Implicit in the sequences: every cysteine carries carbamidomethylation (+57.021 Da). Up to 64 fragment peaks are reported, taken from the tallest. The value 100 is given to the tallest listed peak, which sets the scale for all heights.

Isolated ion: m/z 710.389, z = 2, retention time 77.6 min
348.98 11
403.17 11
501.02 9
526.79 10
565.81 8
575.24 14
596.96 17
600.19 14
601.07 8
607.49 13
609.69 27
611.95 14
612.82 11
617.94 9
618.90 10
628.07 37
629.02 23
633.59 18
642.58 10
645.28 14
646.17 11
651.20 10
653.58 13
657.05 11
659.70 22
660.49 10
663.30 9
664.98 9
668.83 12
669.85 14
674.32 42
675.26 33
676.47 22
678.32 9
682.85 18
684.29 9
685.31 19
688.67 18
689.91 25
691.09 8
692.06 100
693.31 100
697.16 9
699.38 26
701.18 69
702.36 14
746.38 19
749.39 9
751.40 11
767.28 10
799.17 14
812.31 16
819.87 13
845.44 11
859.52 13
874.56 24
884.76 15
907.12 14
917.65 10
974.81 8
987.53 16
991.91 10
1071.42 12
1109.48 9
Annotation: 575.24 is y5, 674.32 is y6, 874.56 is y8, 987.53 is y9, 746.38 is b7, 845.44 is b8, 701.18 is precursor-18^2
Proposed peptide: FGDILEAVIISDK [very strong]
Mods: none
Explained intensity: 17%
Bonds covered: 4 of 12
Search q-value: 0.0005
Precursor neutral mass: 1418.763 Da
Residues whose order the peaks leave open: F1-I4, E6-A7, I9-K13

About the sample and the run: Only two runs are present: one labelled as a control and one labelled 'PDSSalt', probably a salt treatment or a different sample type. The protease used was trypsin. Fragmentation technique: CID. Low-resolution MS/MS; allow 0.5 m/z on fragment masses.